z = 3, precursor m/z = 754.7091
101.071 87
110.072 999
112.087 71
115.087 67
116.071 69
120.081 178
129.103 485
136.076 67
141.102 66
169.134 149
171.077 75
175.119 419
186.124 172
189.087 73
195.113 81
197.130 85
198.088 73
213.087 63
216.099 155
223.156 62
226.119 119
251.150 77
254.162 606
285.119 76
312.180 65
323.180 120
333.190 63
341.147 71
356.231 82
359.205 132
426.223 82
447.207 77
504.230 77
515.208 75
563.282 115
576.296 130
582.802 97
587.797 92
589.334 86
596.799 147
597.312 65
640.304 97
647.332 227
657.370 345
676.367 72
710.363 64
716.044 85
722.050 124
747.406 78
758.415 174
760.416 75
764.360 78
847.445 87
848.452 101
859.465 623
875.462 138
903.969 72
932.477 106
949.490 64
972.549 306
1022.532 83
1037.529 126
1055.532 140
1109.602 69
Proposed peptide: RPS[Phospho]MLVSQSSHLTTPQVASR - likely, 75%; else RPSMLVS[Phospho]QSSHLTTPQVASR - long shot, 5%; else RPSMLVSQSS[Phospho]HLTTPQVASR - long shot, 5%; else RPSMLVSQS[Phospho]SHLTTPQVASR - long shot, 5%
Same sequence; the site is what is uncertain.
From protein: CorA family metal ion transporter (NCU03312, Q7SEN2)
Location: 105-124
Species: Neurospora crassa
Labelled peaks for the first candidate:
101.071 87 imm(Q)
110.072 999 imm(H)
112.087 71 imm(R-NH3)
115.087 67 n/a
116.071 69 n/a
120.081 178 n/a
129.103 485 n/a
136.076 67 n/a
141.102 66 n/a
169.134 149 n/a
171.077 75 n/a
175.119 419 y1
186.124 172 n/a
189.087 73 n/a
195.113 81 n/a
197.130 85 n/a
198.088 73 int(SQ-H2O)
213.087 63 n/a
216.099 155 int(SQ)
223.156 62 int(HL-CO)
226.119 119 int(PQ)
251.150 77 int(HL)
254.162 606 b2
285.119 76 n/a
312.180 65 n/a
323.180 120 b3-H3PO4
333.190 63 y3
341.147 71 n/a
356.231 82 n/a
359.205 132 n/a
426.223 82 n/a
447.207 77 n/a
504.230 77 n/a
515.208 75 n/a
563.282 115 n/a
576.296 130 n/a
582.802 97 n/a
587.797 92 n/a
589.334 86 n/a
596.799 147 b11-H3PO4 2+
597.312 65 n/a
640.304 97 n/a
647.332 227 n/a
657.370 345 y6
676.367 72 n/a
710.363 64 n/a
716.044 85 n/a
722.050 124 prec-H3PO4 3+
747.406 78 n/a
758.415 174 y7
760.416 75 n/a
764.360 78 b6
847.445 87 y16-NH3 2+
848.452 101 n/a
859.465 623 y8
875.462 138 n/a
903.969 72 n/a
932.477 106 n/a
949.490 64 n/a
972.549 306 y9
1022.532 83 n/a
1037.529 126 n/a
1055.532 140 b10-H3PO4
1109.602 69 y10

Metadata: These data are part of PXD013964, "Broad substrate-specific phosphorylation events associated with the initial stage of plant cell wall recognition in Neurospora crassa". This sample is of Neurospora crassa origin. The sample: strain: FGSC 2489; genotype: wild type; medium: Vogel's salts, pre-grown on 2% sucrose; treatment: D-galacturonic acid + L-rhamnose; dose: 1 mM each; time: 2 minute; extract: IMAC phosphopeptide enrichment. Proteolysis: trypsin. Mass spectrometer used: Q Exactive.